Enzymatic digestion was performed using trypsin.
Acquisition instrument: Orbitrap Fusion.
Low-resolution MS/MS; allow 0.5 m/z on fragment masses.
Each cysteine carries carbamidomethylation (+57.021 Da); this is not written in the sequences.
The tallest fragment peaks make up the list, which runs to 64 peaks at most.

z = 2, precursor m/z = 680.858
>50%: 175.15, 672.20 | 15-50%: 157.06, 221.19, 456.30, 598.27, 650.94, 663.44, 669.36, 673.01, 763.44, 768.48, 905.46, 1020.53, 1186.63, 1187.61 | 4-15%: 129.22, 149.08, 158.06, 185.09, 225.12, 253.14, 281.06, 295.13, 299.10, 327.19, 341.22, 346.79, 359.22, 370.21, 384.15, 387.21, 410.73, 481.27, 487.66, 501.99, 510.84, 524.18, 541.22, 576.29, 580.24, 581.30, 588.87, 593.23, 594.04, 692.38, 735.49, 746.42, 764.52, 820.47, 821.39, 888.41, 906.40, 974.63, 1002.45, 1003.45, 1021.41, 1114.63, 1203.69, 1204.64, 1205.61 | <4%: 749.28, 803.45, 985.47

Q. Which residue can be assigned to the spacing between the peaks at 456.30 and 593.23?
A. They sit 136.93 apart, and that matches histidine (H) (residue mass 137.06).

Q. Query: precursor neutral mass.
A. A neutral mass of 1359.701 Da follows from (m/z − 1.00728) × 2.

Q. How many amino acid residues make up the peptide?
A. 13 residues in total.

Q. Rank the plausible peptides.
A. ALRDHVAGPGPDR
Confidence in the match: confident, 99%
Runners-up: none in contention

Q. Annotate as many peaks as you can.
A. 175.15 [y1 +R], 387.21 [y3 +PD], 541.22 [y5 +PG], 598.27 [y6 +G], 669.36 [y7 +A], 768.48 [y8 +V], 905.46 [y9 +H], 1020.53 [y10 +D], 510.84 [y10²⁺], 588.87 [y11²⁺ +R], 185.09 [b2 +AL], 341.22 [b3 +R], 456.30 [b4 +D], 593.23 [b5 +H], 692.38 [b6 +V], 346.79 [b6²⁺], 763.44 [b7 +A], 820.47 [b8 +G], 410.73 [b8²⁺], 974.63 [b10 +PG], 1186.63 [b12 +PD], 594.04 [b12²⁺], 370.21 [y3-NH3], 524.18 [y5-NH3], 581.30 [y6-NH3], 888.41 [y9-NH3], 1002.45 [y10-H2O], 1003.45 [y10-NH3], 576.29 [b5-NH3], 746.42 [b7-NH3], 803.45 [b8-NH3], 735.49 [a7], 157.06 [a2 or y1-H2O], 672.20 [p-H2O²⁺], 764.52 [b7 M+1], 821.39 [b8 M+1], 906.40 [y9 M+1], 1021.41 [y10 M+1], 1187.61 [b12 M+1]

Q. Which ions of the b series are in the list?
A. b2, b3, b4, b5, b6, b7, b8, b10 and b12.

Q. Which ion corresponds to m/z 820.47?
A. The peak at m/z 820.47 comes from b8, that is, the first 8 residues (ALRDHVAG), charge 1+.